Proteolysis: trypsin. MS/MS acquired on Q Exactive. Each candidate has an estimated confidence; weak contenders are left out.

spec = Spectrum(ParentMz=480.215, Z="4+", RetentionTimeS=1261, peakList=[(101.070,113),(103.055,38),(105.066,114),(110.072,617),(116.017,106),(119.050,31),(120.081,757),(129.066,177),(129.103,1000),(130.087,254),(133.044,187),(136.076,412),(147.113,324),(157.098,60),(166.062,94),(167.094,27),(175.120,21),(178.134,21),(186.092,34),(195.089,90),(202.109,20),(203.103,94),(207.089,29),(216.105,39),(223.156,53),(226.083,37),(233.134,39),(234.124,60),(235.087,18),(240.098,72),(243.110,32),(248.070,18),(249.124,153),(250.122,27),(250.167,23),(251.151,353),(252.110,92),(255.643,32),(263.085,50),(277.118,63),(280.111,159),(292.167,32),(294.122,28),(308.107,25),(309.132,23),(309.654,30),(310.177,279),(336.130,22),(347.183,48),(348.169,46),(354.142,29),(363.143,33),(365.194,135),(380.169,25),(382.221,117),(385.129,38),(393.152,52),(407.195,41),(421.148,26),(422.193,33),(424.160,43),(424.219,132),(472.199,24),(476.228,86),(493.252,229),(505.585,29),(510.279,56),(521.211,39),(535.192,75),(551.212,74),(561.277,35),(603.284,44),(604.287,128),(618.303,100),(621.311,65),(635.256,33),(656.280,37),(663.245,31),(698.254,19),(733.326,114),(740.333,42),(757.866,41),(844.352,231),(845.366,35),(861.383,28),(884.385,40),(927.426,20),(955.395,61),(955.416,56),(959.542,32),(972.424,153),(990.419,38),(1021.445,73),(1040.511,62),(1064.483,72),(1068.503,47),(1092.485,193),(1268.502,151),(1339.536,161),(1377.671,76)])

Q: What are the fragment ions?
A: {"y1": 147.11, "y2": 310.18, "y3": 424.22, "y4": 561.28, "y5": 618.30, "y5²⁺": 309.65, "y6": 733.33, "y7": 861.38, "y8": 990.42, "b2": 251.15, "b3": 365.19, "b4": 493.25, "b5": 621.31, "y1-H2O": 129.10, "y1-NH3": 130.09, "y2-H2O": 292.17, "y3-NH3": 407.20, "y7-NH3": 844.35, "y7-H2O²⁺": 422.19, "y8-H2O": 972.42, "b3-H2O": 347.18, "b3-NH3": 348.17, "b4-NH3": 476.23, "b5-NH3": 604.29, "b11-H2O": 1339.54, "a2": 223.16, "internal GH-CO": 167.09, "internal GH": 195.09, "internal NQ": 243.11, "internal FE-CO": 249.12, "internal HN": 252.11, "internal FE": 277.12, "internal C(+57.02)F-CO": 280.11, "internal C(+57.02)F": 308.11, "internal GHN": 309.13, "internal HNQ": 380.17, "internal DGHN": 424.16, "Imm-Q": 101.07, "Imm-H": 110.07, "Imm-F": 120.08, "Imm-C(cam)": 133.04, "Imm-Y": 136.08}

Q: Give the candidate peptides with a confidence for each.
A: LHNQQC(+57.02)FEQDGHNYK
Assignment confidence: 0.99

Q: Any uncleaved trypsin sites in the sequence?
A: The peptide contains none.

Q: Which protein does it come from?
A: Ig-like domain-containing protein (HMPREF9195_01375, A0AA87TGB8, Treponema medium), residues 488 to 502 (not unique: other genes encoding it, 1).